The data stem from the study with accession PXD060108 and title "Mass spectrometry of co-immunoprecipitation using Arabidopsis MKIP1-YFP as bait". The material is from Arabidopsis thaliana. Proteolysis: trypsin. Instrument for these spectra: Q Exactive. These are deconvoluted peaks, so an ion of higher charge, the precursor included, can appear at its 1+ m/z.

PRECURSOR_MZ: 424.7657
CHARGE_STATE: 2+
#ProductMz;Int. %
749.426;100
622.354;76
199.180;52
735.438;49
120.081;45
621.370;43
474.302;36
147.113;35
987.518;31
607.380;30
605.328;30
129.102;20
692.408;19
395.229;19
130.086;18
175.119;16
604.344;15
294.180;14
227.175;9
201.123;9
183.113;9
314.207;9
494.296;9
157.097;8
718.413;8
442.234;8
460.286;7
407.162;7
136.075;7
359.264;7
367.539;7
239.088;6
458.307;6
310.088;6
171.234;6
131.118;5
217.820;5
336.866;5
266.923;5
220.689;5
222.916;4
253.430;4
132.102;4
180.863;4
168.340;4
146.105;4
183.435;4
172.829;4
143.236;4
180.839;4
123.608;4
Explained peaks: 622.354 -> y5 | 199.180 -> a2 | 735.438 -> y6 | 120.081 -> imm. F | 147.113 -> y1 | 605.328 -> y5-NH3 | 129.102 -> y1-H2O | 395.229 -> y3 | 130.086 -> y1-NH3 | 604.344 -> y5-H2O | 294.180 -> y2 | 227.175 -> b2 | 201.123 -> int VT | 183.113 -> int VT-H2O | 494.296 -> y4 | 718.413 -> y6-NH3
Possible identities: {"LLQVTFK": "almost certain"}
Modified residues: none
Molecular formula: C41H69N9O10
Share of listed intensity explained: 49%
Bond coverage: 6 of 6
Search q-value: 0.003
Precursor neutral mass: 847.517 Da
Residues whose order the peaks leave open: none